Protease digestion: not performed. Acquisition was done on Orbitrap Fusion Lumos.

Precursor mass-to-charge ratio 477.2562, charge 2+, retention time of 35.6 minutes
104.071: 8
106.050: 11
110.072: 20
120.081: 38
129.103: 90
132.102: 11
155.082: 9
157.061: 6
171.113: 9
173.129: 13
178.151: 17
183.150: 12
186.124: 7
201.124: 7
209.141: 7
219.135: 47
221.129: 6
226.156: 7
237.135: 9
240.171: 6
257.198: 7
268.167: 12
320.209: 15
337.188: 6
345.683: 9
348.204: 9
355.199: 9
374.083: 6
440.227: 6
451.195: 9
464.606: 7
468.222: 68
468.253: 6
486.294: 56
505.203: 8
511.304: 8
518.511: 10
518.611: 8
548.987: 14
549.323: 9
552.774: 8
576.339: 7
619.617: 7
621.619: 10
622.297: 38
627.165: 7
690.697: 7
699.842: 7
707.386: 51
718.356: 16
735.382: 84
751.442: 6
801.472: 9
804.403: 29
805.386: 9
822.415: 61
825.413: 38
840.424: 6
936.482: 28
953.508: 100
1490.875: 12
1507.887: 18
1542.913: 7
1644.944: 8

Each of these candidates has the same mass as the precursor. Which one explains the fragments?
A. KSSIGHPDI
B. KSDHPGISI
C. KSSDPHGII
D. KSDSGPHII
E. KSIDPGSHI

Choice B, KSDHPGISI. Matches among the b and y ions: 5 for A, 8 for B, 3 for C, 3 for D and 3 for E.

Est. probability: 99%
Ion assignments:
mz,ion
132.10,y1
219.14,y2
486.29,y5
825.41,y8
468.22,b4
622.30,b6
735.38,b7
822.42,b8
201.12,y2-18
451.20,b4-17
718.36,b7-17
804.40,b8-18
805.39,b8-17
440.23,a4
707.39,a7
468.25,precursor-18^2+
953.51,precursor
155.08,int. PG
171.11,int. GI
268.17,int. PGI
355.20,int. PGIS
110.07,immonium H